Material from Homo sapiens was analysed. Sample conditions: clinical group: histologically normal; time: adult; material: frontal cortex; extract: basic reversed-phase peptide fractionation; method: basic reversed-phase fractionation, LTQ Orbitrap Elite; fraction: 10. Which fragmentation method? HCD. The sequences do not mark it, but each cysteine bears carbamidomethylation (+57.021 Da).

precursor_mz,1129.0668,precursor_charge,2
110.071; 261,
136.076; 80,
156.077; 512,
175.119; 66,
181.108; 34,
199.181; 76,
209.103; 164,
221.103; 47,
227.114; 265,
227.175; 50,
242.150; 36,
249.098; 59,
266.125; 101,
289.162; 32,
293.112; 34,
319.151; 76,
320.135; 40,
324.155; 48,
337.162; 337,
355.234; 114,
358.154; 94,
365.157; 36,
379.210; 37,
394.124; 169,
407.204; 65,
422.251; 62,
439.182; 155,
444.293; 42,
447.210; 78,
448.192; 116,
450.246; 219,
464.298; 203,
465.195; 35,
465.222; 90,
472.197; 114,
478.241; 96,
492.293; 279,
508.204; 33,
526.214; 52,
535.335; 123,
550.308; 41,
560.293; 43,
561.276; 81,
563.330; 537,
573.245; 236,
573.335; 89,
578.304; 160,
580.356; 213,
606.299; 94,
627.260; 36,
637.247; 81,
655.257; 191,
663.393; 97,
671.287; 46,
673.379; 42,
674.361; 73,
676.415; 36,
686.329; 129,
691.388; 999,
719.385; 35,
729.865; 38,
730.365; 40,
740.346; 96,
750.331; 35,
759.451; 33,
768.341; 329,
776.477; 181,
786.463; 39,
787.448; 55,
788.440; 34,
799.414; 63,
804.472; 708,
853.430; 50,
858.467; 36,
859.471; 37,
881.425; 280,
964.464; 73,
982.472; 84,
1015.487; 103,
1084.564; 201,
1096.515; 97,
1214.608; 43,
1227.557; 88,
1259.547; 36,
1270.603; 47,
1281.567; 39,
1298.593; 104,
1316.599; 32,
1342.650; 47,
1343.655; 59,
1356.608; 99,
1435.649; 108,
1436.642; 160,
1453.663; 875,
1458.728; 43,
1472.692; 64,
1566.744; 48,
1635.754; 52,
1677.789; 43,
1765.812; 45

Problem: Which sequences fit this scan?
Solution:
* LIQHAQIPPEDSEIITNMAH 99%

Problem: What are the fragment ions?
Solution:
156.08,y1
227.11,y2
358.15,y3
472.20,y4
573.25,y5
686.33,y6
799.41,y7
1015.49,y9
1259.55,y11
1356.61,y12
1453.66,y13
1566.74,y14
227.18,b2
355.23,b3
492.29,b4
563.33,b5
691.39,b6
804.47,b7
1458.73,b13
729.87,b13(2+)
209.10,y2-H2O
1435.65,y13-H2O
1436.64,y13-NH3
1677.79,y15-NH3
673.38,b6-H2O
674.36,b6-NH3
786.46,b7-H2O
787.45,b7-NH3
199.18,a2
464.30,a4
535.34,a5
663.39,a6
776.48,a7
242.15,internal-IQ
266.13,internal-QH
324.16,internal-PPE
337.16,internal-QHA
379.21,internal-IQH
439.18,internal-PPED
450.25,internal-IQHA
465.22,internal-QHAQ
526.21,internal-PPEDS
655.26,internal-PPEDSE
671.29,internal-PEDSEI
110.07,immonium H
730.37,b13(2+) M+1